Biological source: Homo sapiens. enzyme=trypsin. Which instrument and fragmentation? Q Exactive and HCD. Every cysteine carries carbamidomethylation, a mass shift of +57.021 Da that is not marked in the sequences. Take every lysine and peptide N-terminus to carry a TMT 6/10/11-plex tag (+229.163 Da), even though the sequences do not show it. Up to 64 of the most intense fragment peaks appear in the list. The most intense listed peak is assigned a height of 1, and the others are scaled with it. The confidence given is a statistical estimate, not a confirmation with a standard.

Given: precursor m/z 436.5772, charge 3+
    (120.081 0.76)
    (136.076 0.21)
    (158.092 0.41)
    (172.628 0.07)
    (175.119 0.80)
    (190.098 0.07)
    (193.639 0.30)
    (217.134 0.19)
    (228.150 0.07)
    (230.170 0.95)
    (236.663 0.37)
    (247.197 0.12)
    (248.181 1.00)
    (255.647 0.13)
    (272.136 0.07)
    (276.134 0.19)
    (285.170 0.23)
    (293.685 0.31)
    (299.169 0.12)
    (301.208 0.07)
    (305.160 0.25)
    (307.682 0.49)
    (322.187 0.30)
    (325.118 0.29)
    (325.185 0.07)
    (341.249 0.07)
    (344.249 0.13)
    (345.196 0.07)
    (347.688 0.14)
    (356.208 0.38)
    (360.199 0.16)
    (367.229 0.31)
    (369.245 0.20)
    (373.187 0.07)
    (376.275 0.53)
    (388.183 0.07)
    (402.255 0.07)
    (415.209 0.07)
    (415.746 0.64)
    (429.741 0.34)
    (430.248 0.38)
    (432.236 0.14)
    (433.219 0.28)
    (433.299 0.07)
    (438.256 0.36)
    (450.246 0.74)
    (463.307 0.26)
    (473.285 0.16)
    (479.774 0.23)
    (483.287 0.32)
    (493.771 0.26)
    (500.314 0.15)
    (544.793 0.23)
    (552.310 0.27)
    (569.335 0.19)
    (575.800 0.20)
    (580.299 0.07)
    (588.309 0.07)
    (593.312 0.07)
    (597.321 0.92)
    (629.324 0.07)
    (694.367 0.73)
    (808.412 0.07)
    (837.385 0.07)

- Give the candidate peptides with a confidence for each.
  RNNPFQFR - 99%

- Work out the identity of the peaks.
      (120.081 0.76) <F immonium>
    (136.076 0.21) <n/a>
    (158.092 0.41) <y1-NH3>
    (172.628 0.07) <n/a>
    (175.119 0.80) <y1>
    (190.098 0.07) <n/a>
    (193.639 0.30) <b1++>
    (217.134 0.19) <n/a>
    (228.150 0.07) <n/a>
    (230.170 0.95) <cleaved tag>
    (236.663 0.37) <n/a>
    (247.197 0.12) <n/a>
    (248.181 1.00) <n/a>
    (255.647 0.13) <n/a>
    (272.136 0.07) <n/a>
    (276.134 0.19) <FQ internal>
    (285.170 0.23) <n/a>
    (293.685 0.31) <n/a>
    (299.169 0.12) <b3-NH3++>
    (301.208 0.07) <n/a>
    (305.160 0.25) <y2-NH3>
    (307.682 0.49) <b3++>
    (322.187 0.30) <y2>
    (325.118 0.29) <n/a>
    (325.185 0.07) <n/a>
    (341.249 0.07) <n/a>
    (344.249 0.13) <n/a>
    (345.196 0.07) <n/a>
    (347.688 0.14) <y5++>
    (356.208 0.38) <b4++>
    (360.199 0.16) <n/a>
    (367.229 0.31) <n/a>
    (369.245 0.20) <n/a>
    (373.187 0.07) <PFQ internal>
    (376.275 0.53) <n/a>
    (388.183 0.07) <n/a>
    (402.255 0.07) <n/a>
    (415.209 0.07) <n/a>
    (415.746 0.64) <n/a>
    (429.741 0.34) <b5++>
    (430.248 0.38) <n/a>
    (432.236 0.14) <y3-H2O>
    (433.219 0.28) <y3-NH3>
    (433.299 0.07) <n/a>
    (438.256 0.36) <n/a>
    (450.246 0.74) <y3>
    (463.307 0.26) <n/a>
    (473.285 0.16) <n/a>
    (479.774 0.23) <n/a>
    (483.287 0.32) <b2-NH3>
    (493.771 0.26) <b6++>
    (500.314 0.15) <b2>
    (544.793 0.23) <n/a>
    (552.310 0.27) <n/a>
    (569.335 0.19) <n/a>
    (575.800 0.20) <n/a>
    (580.299 0.07) <n/a>
    (588.309 0.07) <n/a>
    (593.312 0.07) <n/a>
    (597.321 0.92) <n/a>
    (629.324 0.07) <n/a>
    (694.367 0.73) <y5>
    (808.412 0.07) <y6>
    (837.385 0.07) <n/a>

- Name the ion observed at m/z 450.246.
  The identity of the m/z 450.246 peak is y3: the last 3 residues (QFR), charge 1+.

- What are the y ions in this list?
  y1, y2, y3, y5 and y6.

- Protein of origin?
  Cleavage and polyadenylation specificity factor subunit 2 (CPSF2, Q9P2I0), residues 299 to 306.

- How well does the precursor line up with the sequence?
  The m/z calculates to 436.5772, so the error is 0.0 ppm.